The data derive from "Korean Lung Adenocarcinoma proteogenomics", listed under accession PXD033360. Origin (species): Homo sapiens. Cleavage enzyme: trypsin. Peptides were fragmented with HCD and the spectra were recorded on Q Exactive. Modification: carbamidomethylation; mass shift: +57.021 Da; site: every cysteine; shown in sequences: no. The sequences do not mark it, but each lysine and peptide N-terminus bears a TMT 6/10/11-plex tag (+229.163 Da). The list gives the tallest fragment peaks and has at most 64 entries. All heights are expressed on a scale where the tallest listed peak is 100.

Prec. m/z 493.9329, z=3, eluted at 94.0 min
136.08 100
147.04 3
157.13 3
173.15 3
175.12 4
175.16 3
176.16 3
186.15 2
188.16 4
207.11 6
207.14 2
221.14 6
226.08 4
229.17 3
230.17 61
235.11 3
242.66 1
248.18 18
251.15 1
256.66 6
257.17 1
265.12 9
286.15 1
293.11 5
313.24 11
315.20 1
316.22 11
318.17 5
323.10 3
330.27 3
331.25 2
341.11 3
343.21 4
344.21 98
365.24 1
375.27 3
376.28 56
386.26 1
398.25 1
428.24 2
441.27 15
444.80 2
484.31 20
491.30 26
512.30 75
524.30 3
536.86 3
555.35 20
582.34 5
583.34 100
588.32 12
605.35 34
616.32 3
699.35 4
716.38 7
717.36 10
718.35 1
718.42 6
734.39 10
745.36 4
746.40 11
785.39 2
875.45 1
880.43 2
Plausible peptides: {"NPAAYENDK": "99%"}
Monoisotopic mass: 1478.7771 Da
Precursor error: -0.2 ppm
Bonds covered: 8 of 8
Species: Homo sapiens
Observed mass: 1478.777 Da
Peaks accounted for: imm. Y (136.08) | b4 (583.34) | b1 (344.21) | b3 (512.30) | whole tag (230.17) | y1 (376.28) | y3 (605.35) | y2 (491.30) | a3 (484.31) | a4 (555.35) | b2 (441.27) | y3-NH3 (588.32) | a1 (316.22) | b5 (746.40) | y4-NH3 (717.36) | y4 (734.39) | YE-CO internal (265.12) | y4-H2O (716.38) | AY-CO internal (207.11) | YE internal (293.11) | AY internal (235.11) | y5-NH3 (880.43) | b6 (875.45)